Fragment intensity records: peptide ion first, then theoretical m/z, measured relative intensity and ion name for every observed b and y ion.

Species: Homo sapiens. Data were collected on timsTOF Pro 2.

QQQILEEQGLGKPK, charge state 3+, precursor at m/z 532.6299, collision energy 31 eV
244.166  15 y2
271.687  25 y5²⁺
300.197  23 y6²⁺
364.227  18 y7²⁺
372.261  20 y3
385.183  30 b3
428.748  26 y8²⁺
429.282  53 y4
493.269  15 y9²⁺
498.267  65 b4
542.366  14 y5
549.811  18 y10²⁺
599.388  100 y6
606.353  21 y11²⁺
611.351  20 b5
670.383  19 y12²⁺
725.388  18 b13²⁺
727.446  15 y7
734.412  6 y13²⁺
740.394  41 b6
856.489  31 y8
869.436  11 b7
985.531  28 y9
1054.516  18 b9
1098.615  8 y10

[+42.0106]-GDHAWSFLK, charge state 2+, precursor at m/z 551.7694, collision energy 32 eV
260.197  74 y2
352.125  86 b3
423.162  55 b4
494.297  45 y4
609.242  46 b5
680.377  35 y5
696.274  100 b6
751.414  39 y6
843.342  31 b7
956.426  22 b8

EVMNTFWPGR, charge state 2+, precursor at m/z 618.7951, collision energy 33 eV
329.193  67 y3
515.273  100 y4
575.249  44 b5
763.389  29 y6
877.432  82 y7

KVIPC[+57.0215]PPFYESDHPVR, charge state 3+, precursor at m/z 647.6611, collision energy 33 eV
341.255  42 b3
348.199  16 b6²⁺
396.725  93 b7²⁺
508.299  49 y4
598.338  47 b5
623.796  55 y10²⁺
672.323  55 y11²⁺
710.358  25 y6
752.338  85 y12²⁺
800.864  100 y13²⁺
1246.585  26 y10
1343.638  30 y11

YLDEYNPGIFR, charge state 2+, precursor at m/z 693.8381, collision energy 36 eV
392.182  100 b3
521.224  85 b4
589.346  67 y5
703.389  58 y6
995.495  66 y8
1110.521  70 y9

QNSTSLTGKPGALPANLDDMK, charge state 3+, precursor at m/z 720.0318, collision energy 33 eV
243.109  34 b2
278.153  71 y2
452.216  53 y8²⁺
508.207  41 y4
508.758  34 y9²⁺
518.221  79 b5
621.291  16 y5
621.313  62 y12²⁺
628.336  40 b13²⁺
631.305  22 b6
713.872  59 y14²⁺
732.352  4 b7
735.334  45 y6
764.395  69 y15²⁺
789.374  33 b8
806.371  29 y7
820.937  47 y16²⁺
864.453  19 y17²⁺
903.424  32 y8
914.977  35 y18²⁺
940.971  39 b19²⁺
958.493  100 y19²⁺
1015.515  34 y20²⁺
1016.508  52 y9
1144.567  28 y11
1241.620  20 y12

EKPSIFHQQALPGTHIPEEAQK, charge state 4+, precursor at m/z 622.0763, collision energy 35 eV
258.145  30 b2
346.208  30 y3
420.224  52 b7²⁺
475.251  24 y4
476.248  35 y8²⁺
548.283  30 b9²⁺
555.314  30 b5
583.801  15 b10²⁺
603.809  64 y11²⁺
604.294  25 y5
640.343  29 b11²⁺
660.351  23 y12²⁺
701.346  100 y6
702.382  21 b6
759.899  27 y14²⁺
814.430  15 y7
823.928  25 y15²⁺
892.458  27 y16²⁺
951.489  12 y8
1022.534  55 y18²⁺
1206.611  16 y11
1279.679  16 b11

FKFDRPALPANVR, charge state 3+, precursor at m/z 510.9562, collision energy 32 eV
276.171  23 b2
278.664  16 y5²⁺
388.230  28 y3
459.267  21 y4
497.301  29 y9²⁺
554.815  8 y10²⁺
556.320  100 y5
628.349  88 y11²⁺
629.341  32 b11²⁺
669.404  23 y6
692.396  22 y12²⁺
740.441  17 y7
837.494  37 y8
862.457  14 b7
975.541  22 b8

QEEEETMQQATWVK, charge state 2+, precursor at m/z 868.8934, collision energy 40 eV
387.151  100 b3
516.194  82 b4
533.308  53 y4
732.404  48 y6
1092.551  18 y9
1221.593  16 y10
1350.636  62 y11

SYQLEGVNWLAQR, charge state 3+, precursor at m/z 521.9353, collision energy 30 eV
374.215  97 y3
379.161  78 b3
487.299  100 y4
492.245  60 b4
657.352  57 y11²⁺
673.378  89 y5
777.378  50 b7
787.421  64 y6
886.489  46 y7

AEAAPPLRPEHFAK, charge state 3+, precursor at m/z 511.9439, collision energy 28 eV
272.124  77 b3
365.218  65 y3
440.214  27 b5
499.283  67 y8²⁺
502.277  40 y4
547.809  63 y9²⁺
596.335  55 y10²⁺
631.854  48 y11²⁺
658.841  51 b12²⁺
667.372  100 y12²⁺
728.373  44 y6
731.894  77 y13²⁺
997.558  69 y8
1094.611  39 y9

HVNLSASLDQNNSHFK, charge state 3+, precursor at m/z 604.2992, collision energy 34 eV
237.135  58 b2
276.150  49 b5²⁺
294.181  100 y2
351.178  41 b3
464.262  39 b4
495.225  41 y8²⁺
518.272  38 y4
533.270  35 b10²⁺
551.294  40 b5
551.767  55 y9²⁺
622.331  34 b6
632.315  44 y5
674.318  56 y12²⁺
709.363  44 b7
746.358  58 y6
874.417  35 y7
937.474  58 b9
989.444  76 y8
1065.532  21 b10
1102.528  32 y9
1189.560  48 y10

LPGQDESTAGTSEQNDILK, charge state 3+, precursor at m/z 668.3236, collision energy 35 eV
260.197  36 y2
373.281  72 y3
430.230  96 y7²⁺
488.308  6 y4
524.269  69 y9²⁺
602.351  69 y5
640.294  63 b6
727.326  44 b7
730.409  60 y6
828.373  50 b8
859.452  100 y7
899.411  26 b9
946.484  81 y8
956.432  55 b10
1047.532  77 y9
1057.480  41 b11
1104.553  47 y10

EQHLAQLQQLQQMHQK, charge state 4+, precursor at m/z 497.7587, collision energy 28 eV
275.171  52 y2
395.167  51 b3
400.198  100 y6²⁺
412.230  72 y3
456.740  47 y7²⁺
474.749  67 b8²⁺
508.251  42 b4
520.769  68 y8²⁺
543.271  56 y4
579.289  38 b5
584.798  42 y9²⁺
641.340  47 y10²⁺
671.329  12 y5
707.347  39 b6
799.388  29 y6
820.431  30 b7
912.472  38 y7
1040.531  37 y8